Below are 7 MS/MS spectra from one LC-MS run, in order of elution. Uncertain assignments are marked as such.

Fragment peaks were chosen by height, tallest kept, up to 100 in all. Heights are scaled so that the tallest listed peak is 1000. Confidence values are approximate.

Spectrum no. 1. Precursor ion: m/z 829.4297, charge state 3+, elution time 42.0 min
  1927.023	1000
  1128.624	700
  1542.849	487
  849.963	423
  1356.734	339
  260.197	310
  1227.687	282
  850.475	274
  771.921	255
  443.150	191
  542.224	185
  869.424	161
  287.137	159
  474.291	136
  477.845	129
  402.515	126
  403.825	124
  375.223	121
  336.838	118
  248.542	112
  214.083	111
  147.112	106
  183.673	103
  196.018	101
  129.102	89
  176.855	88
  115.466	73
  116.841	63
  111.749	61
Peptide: unidentified

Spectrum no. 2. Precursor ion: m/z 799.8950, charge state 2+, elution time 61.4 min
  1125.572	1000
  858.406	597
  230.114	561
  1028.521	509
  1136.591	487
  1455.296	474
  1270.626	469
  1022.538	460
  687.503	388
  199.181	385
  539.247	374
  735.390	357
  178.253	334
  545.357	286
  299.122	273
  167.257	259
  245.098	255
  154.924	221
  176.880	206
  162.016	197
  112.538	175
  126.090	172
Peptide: unassigned

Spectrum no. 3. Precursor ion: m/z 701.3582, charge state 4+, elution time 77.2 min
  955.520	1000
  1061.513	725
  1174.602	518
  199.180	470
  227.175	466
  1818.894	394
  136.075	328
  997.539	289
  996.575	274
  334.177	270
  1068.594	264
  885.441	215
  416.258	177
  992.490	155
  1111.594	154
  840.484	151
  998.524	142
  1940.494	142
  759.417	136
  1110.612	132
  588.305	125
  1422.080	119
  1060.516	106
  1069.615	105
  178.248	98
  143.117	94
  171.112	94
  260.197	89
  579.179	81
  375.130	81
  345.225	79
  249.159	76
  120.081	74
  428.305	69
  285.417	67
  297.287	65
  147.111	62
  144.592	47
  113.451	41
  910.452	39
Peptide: no peptide assigned

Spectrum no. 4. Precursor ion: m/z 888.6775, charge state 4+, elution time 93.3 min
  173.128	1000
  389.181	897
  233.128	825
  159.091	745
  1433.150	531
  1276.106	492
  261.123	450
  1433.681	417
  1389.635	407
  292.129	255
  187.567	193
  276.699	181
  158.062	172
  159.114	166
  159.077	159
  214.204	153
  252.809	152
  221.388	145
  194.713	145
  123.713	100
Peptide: no reliable match

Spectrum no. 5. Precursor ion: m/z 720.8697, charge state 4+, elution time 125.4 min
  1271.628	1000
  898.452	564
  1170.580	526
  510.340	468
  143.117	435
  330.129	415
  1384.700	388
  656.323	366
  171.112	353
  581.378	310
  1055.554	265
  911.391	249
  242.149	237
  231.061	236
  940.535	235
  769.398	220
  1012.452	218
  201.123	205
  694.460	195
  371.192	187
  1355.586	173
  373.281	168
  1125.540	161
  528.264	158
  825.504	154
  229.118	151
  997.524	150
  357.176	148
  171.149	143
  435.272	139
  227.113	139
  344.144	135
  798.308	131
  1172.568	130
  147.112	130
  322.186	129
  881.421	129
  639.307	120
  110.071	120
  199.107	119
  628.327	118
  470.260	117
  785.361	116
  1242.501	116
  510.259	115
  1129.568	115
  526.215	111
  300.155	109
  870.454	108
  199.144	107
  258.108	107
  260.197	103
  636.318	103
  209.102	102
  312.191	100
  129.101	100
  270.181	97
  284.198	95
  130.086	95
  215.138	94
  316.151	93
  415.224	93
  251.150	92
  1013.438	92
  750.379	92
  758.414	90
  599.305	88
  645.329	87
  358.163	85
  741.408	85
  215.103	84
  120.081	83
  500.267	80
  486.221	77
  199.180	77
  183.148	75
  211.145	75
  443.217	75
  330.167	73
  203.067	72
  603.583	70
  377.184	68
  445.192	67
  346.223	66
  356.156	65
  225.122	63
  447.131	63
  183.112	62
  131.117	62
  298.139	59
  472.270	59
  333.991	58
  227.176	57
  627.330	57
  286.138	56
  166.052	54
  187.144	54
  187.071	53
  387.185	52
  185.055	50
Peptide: IQEVEGLEVVAVNDLTDDDMLAHLLK with an M+1 precursor, probability 90%
Matched peaks: y11 at 1271.628; b8 at 898.452; y10 at 1170.580; y4 at 510.340; internal GL-28 at 143.117; y12 at 1384.700; b6 at 656.323; internal GL at 171.112; y5 at 581.378; y9 at 1055.554; b2 at 242.149; internal DD at 231.061; y8 at 940.535; internal EV-28 at 201.123; y6 at 694.460; b3 at 371.192; y3 at 373.281; y7 at 825.504; internal EV at 229.118; b9 at 997.524; internal QEV at 357.176; internal VV-28 at 171.149; internal LAHL at 435.272; y1 at 147.112; internal LAH at 322.186; b8-17 at 881.421; imm. H at 110.071; y17^3+ at 628.327; b4 at 470.260; internal EGL at 300.155; a8 at 870.454; internal VV at 199.144; internal QE at 258.108; y2 at 260.197; y11^2+ at 636.318; internal AH at 209.102; y1-18 at 129.101; internal VVA at 270.181; y1-17 at 130.086; internal LT at 215.138; internal HL at 251.150; y13^2+ at 750.379; b5 at 599.305; internal EVE at 358.163; internal QEVE at 486.221; internal LL-28 at 199.180; internal DLT at 330.167; internal DD-28 at 203.067; internal DLTD at 445.192; b2-17 at 225.122; internal LL at 227.176; internal VEG at 286.138; y3^2+ at 187.144; internal EG at 187.071

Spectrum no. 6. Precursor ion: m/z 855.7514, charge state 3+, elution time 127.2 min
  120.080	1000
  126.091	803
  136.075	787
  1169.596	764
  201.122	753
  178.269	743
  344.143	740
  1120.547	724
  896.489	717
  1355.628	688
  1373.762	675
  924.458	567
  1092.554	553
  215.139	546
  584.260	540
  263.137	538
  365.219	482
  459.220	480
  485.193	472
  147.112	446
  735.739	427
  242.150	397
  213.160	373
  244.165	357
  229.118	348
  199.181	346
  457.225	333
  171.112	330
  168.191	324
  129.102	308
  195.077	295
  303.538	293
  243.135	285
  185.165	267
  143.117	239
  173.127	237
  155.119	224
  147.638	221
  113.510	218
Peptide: no reliable match

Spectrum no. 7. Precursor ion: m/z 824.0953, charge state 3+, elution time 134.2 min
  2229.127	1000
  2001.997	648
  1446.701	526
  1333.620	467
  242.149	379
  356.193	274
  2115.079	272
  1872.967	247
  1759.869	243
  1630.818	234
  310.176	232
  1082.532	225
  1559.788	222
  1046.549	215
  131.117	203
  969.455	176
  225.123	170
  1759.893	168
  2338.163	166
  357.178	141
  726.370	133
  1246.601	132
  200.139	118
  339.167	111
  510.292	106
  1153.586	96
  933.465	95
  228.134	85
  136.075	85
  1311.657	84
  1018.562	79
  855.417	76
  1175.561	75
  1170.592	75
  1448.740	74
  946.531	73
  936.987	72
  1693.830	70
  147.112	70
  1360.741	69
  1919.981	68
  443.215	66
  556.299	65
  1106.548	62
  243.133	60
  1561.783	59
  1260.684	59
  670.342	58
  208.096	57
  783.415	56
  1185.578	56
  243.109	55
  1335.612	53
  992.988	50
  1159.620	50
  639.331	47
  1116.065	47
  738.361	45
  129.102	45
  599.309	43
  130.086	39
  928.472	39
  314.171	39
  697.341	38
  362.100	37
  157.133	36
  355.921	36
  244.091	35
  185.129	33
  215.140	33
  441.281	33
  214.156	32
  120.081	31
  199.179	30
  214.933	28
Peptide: not identified

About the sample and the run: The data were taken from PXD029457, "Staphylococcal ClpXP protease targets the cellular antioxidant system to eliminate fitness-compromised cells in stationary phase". Source species: Staphylococcus aureus. Cleavage enzyme: trypsin. Instrument used: Orbitrap Fusion Lumos.